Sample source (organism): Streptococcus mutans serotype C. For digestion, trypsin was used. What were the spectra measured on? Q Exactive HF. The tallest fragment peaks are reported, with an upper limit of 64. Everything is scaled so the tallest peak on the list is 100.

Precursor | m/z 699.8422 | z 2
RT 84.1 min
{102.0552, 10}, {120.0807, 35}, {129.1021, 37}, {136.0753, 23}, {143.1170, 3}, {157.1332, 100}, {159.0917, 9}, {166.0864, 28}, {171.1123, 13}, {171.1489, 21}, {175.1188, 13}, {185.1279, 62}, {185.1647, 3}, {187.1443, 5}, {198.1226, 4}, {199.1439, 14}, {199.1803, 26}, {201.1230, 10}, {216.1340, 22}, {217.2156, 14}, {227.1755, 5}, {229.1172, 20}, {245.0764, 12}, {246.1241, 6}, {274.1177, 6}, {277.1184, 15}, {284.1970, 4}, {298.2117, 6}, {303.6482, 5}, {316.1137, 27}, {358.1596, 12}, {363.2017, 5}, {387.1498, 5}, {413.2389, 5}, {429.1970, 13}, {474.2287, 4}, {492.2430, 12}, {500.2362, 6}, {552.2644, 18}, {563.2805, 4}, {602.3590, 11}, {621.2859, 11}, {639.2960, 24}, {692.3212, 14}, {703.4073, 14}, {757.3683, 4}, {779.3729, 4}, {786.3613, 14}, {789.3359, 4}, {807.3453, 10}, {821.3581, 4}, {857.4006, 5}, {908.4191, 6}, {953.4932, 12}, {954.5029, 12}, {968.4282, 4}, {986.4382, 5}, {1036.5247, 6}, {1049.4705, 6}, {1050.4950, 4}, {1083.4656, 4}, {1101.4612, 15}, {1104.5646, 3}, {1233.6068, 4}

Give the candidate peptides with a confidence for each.
AIIDEAFSKEEF, probability 99%

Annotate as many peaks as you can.
y1 = 166.0864; y4 = 552.2644; y5 = 639.2960; y6 = 786.3613; y7 = 857.4006; y8 = 986.4382; y9 = 1101.4612; b2 = 185.1279; b3 = 298.2117; b4 = 413.2389; b10 = 1104.5646; b11 = 1233.6068; y2-H2O = 277.1184; y5-H2O = 621.2859; y8-H2O = 968.4282; y9-H2O = 1083.4656; a2 = 157.1332; int(SK-H2O) = 198.1226; int(II-CO) = 199.1803; int(ID-CO) = 201.1230; int(SK) = 216.1340; int(II) = 227.1755; int(ID) = 229.1172; int(DE) = 245.0764; int(DEA) = 316.1137; int(IDE) = 358.1596; int(FSK) = 363.2017; int(IDEA) = 429.1970; int(FSKE) = 492.2430; immonium E = 102.0552; immonium F = 120.0807

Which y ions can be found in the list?
y1, y4, y5, y6, y7, y8 and y9.

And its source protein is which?
L-lactate dehydrogenase (ldh, P26283), residues 311 to 322.